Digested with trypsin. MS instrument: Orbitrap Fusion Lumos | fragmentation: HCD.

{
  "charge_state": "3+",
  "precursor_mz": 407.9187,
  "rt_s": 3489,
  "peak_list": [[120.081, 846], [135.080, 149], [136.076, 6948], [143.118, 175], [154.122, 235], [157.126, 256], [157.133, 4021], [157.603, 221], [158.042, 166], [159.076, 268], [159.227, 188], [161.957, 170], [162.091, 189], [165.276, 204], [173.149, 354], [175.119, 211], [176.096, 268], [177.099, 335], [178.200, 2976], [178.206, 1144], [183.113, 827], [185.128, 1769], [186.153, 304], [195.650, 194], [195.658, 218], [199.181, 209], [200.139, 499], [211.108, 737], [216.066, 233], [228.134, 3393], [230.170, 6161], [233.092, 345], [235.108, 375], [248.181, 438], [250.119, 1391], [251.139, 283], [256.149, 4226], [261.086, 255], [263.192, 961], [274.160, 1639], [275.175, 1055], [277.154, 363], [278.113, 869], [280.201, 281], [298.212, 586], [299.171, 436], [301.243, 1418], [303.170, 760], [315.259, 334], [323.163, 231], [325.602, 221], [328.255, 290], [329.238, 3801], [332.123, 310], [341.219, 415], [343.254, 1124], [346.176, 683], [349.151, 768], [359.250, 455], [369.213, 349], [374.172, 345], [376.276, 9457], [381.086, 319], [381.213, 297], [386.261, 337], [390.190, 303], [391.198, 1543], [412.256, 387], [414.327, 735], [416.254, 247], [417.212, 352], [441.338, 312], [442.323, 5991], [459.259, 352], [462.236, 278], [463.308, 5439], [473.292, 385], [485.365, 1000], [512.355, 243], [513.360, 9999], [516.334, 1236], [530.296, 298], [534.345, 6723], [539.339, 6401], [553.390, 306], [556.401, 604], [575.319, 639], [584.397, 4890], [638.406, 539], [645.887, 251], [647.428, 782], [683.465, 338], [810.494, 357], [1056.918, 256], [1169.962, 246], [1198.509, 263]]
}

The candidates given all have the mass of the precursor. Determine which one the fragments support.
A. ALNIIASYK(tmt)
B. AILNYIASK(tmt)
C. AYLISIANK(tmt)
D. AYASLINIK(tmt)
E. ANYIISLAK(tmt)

Select B (AILNYIASK(tmt)).

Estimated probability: 0.99
Fragment matches:
m/z 376.276: y1
m/z 136.076: imm(Y)
m/z 534.345: y3
m/z 230.170: cleaved tag
m/z 463.308: y2
m/z 157.133: a2
m/z 185.128: b2
m/z 391.198: int. LNY
m/z 516.334: y3-H2O
m/z 647.428: y4
m/z 575.319: b5
m/z 298.212: b3
m/z 359.250: y1-NH3
m/z 341.219: int. ILN
m/z 412.256: b4
m/z 810.494: y5
m/z 280.201: b3-H2O
m/z 462.236: int. NYIA